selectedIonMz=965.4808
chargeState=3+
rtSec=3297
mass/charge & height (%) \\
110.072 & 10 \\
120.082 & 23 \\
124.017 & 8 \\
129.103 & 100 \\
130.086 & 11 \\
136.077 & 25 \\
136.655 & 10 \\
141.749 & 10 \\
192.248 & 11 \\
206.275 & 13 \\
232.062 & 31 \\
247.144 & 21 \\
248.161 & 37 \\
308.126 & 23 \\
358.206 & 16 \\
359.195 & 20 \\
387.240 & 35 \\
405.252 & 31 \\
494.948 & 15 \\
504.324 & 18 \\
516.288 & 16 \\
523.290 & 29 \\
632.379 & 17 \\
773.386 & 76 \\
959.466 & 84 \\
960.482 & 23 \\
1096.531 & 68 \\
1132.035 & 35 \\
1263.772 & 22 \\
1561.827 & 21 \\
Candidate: KYIVQSGYFVEENLQHWSYFQTK - very likely, 90%
Monoisotopic mass: 2893.4075 Da
Bonds covered: 8 of 22
Source protein: ADP-ribosylhydrolase ARH1 (ADPRH, P54922)
Order not shown by the fragments: K1-I3, S6-Q15, S18-Y19, F20-Q21, T22-K23
What each peak is: 110.072 [imm. H], 120.082 [imm. F], 129.103 [y1-H2O], 130.086 [y1-NH3], 136.077 [imm. Y], 247.144 [internal-FV], 248.161 [y2], 308.126 [internal-SGY], 358.206 [y3-H2O], 359.195 [y3-NH3], 387.240 [b3-H2O], 405.252 [b3], 504.324 [b4], 523.290 [y4], 632.379 [b5], 773.386 [y6], 959.466 [y7], 1096.531 [y8], 1132.035 [y18 2+]

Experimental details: In terms of species, the sample is from Homo sapiens. enzyme=trypsin. Fragmentation was done with HCD.